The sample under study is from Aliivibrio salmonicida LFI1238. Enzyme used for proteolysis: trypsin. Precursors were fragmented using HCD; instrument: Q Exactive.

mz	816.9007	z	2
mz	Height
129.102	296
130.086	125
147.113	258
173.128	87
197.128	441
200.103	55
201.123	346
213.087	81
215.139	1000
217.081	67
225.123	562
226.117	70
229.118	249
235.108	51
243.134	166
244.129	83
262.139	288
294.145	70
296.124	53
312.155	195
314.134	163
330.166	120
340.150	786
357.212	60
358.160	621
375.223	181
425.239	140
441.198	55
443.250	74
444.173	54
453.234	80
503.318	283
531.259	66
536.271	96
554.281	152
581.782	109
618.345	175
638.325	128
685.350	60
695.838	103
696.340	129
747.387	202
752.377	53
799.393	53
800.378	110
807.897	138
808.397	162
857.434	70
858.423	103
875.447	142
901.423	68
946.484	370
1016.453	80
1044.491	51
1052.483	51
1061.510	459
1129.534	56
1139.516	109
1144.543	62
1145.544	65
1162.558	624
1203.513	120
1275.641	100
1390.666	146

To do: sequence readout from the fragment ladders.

The precursor's neutral mass is 1631.787 Da, given m/z 816.9007 and charge 2+.

y ladder, starting at 19.018 for water plus a proton, read from the C-terminus:
y1 147.113: +128.095 = K
y2 262.139: +115.026 = D
y3 375.223: +113.084 = L/I
y4 503.318: +128.095 = K
y5 618.345: +115.027 = D
y6 747.387: +129.042 = E
y7 875.447: +128.060 = Q
y8 946.484: +71.037 = A
y9 1061.510: +115.026 = D
y10 1162.558: +101.048 = T
y11 1275.641: +113.083 = L/I
y12 1390.666: +115.025 = D
Going from the last y ion to the whole peptide (MH+): 242.13 = a gap (could be E + L/I, or K + N, in either order)

b series read N-terminus first; origin at a proton (1.007):
b2 243.134: +242.127 = a gap (could be E + L/I, or K + N, in either order)
b3 358.160: +115.026 = D

Sequence with mass gaps: [242.127]DLTDAQEDKLDK. L = Leu or Ile.

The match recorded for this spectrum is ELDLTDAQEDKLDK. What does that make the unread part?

Gap 242.127 -> EL (242.127)
Peptide mass: 1631.789 Da (calculated).

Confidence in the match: high
Peaks accounted for: a2 at 215.139 | b3-H2O at 340.150 | y10 at 1162.558 | b3 at 358.160 | b2-H2O at 225.123 | y9 at 1061.510 | y8 at 946.484 | LD-CO internal at 201.123 | y1-H2O at 129.102 | y2 at 262.139 | y4 at 503.318 | y1 at 147.113 | LD internal at 229.118 | y6 at 747.387 | y3 at 375.223 | y5 at 618.345 | b2 at 243.134 | p-H2O++ iso1 at 808.397 | b5-H2O at 554.281 | y12 at 1390.666 | y7 at 875.447 | p-H2O++ at 807.897 | y12++ iso1 at 696.340 | y11++ at 638.325 | y1-NH3 at 130.086 | a3 at 330.166 | y10++ at 581.782 | y7-NH3 at 858.423 | y12++ at 695.838 | y11 at 1275.641 | y2-H2O at 244.129 | b4-H2O at 453.234 | LDLT internal at 443.250 | y7-H2O at 857.434 | TD internal at 217.081 | y9++ at 531.259 | y10-H2O iso1 at 1145.544 | y10-H2O at 1144.543 | y3-H2O at 357.212 | AQ internal at 200.103 | DAQE internal at 444.173 | y13++ at 752.377 | y9-NH3 at 1044.491